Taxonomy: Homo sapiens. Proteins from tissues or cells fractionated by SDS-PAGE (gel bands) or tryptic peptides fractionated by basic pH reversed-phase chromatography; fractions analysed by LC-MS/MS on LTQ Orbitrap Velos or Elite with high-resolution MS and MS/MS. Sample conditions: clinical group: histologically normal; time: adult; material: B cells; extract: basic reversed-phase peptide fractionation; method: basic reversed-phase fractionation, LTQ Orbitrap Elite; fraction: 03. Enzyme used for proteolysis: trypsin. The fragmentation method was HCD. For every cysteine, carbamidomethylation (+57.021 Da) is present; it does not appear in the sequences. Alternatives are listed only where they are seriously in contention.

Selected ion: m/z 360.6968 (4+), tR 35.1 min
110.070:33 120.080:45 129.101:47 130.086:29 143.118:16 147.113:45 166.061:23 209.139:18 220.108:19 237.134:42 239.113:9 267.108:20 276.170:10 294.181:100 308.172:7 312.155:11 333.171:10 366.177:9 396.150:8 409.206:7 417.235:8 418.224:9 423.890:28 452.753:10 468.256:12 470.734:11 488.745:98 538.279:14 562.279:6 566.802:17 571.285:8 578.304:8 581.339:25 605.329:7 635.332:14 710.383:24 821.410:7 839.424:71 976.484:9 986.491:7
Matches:
* AVHEEIRPVDFK: near certain
Chemical formula: C65H102N18O19
Mass error: +0.9 ppm
Intensity explained: 51%
Backbone bonds with an ion: 6 of 11
Precursor neutral mass: 1438.758 Da
Order taken from the database: A1-V2, E4-R7, P8-V9
Peak annotations: {"imm(H)": 110.070, "imm(F)": 120.080, "y1-H2O": 129.101, "y1-NH3": 130.086, "a2": 143.118, "y1": 147.113, "y2-H2O": 276.170, "y2": 294.181, "b3": 308.172, "PVD internal": 312.155, "VHE internal": 366.177, "HEE internal": 396.150, "y3": 409.206, "b7++": 418.224, "y10+++": 423.890, "RPVD internal": 468.256, "y9++": 566.802, "y5": 605.329, "y10++": 635.332}